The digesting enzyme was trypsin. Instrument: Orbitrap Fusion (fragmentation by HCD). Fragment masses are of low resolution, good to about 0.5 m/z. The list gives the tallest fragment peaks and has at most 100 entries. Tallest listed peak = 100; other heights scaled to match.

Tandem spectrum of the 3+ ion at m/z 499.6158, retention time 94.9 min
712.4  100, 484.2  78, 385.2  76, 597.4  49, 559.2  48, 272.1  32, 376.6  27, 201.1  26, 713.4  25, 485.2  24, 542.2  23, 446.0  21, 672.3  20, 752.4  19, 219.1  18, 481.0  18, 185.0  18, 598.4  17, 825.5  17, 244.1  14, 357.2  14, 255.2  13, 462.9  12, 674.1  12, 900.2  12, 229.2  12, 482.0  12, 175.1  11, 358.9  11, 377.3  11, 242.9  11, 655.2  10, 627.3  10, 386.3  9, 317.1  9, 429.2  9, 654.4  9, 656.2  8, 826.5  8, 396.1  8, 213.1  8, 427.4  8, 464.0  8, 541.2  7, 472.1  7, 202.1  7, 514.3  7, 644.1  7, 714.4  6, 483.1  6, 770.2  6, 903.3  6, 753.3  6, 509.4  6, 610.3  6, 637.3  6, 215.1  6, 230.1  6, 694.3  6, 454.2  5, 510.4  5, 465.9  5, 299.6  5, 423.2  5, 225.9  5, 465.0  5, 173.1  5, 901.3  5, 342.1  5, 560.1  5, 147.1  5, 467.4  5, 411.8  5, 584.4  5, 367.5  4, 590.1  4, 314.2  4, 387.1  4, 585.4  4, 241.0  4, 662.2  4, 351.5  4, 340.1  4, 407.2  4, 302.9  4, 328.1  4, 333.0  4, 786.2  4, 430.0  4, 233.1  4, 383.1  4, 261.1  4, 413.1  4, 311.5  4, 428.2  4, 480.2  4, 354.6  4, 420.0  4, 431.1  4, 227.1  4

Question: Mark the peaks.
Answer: a2 = 173.1, y1 = 175.1, b2 = 201.1, y2-NH3 = 255.2, y2 = 272.1, y3 = 385.2, y3 isotope = 386.3, y4 = 484.2, y4 isotope = 485.2, b5-H2O = 541.2, b5-NH3 = 542.2, b5 = 559.2, b5 isotope = 560.1, y5 = 597.4, y5 isotope = 598.4, b6 = 672.3, y6 = 712.4, y6 isotope = 713.4, y7 = 825.5, y7 isotope = 826.5

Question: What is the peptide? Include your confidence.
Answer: ISDNELIDIVLPR
Reliability: 99%

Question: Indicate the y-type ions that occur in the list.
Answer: y1, y2, y3, y4, y5, y6 and y7.

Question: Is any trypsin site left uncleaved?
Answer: The peptide contains none.